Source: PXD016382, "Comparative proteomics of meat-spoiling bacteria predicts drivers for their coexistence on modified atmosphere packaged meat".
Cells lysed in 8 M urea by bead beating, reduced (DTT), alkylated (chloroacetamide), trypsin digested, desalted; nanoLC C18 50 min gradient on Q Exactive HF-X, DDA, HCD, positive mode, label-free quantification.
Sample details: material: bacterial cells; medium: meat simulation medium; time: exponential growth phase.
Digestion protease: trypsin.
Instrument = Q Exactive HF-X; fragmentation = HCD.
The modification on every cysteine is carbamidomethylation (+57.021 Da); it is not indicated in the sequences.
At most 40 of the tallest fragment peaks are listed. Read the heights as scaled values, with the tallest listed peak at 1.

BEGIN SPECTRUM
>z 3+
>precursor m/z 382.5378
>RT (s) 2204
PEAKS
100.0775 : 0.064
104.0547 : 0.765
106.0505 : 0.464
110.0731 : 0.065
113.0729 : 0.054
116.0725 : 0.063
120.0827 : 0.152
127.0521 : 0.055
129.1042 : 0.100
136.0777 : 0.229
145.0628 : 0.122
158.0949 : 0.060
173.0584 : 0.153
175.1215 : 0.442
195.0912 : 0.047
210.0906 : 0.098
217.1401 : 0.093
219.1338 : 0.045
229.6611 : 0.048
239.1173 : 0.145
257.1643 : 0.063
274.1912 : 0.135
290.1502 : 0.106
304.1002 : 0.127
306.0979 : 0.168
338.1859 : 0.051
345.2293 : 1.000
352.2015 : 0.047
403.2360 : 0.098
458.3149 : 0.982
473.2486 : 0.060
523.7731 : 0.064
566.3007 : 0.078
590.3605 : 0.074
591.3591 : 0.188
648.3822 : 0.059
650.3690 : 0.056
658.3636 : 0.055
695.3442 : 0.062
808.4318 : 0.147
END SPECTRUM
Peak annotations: 175.1215 [y1 +R] | 290.1502 [y2 +D] | 403.2360 [y3 +L] | 566.3007 [y4 +Y] | 695.3442 [y5 +E] | 808.4318 [y6 +L] | 473.2486 [y7^2 +H] | 523.7731 [y8^2 +T] | 338.1859 [b3 +VTH] | 158.0949 [y1-NH3] | 352.2015 [internal THL] | 110.0731 [immonium H] | 136.0777 [immonium Y]
Possible sequences:
1. VTHLEYLDR 90%
Mods: none
Theoretical neutral mass: 1144.5877 Da
Precursor mass error: +3.4 ppm
Share of listed intensity explained: 22%
Precursor neutral mass: 1144.592 Da
Residues whose order the peaks leave open: none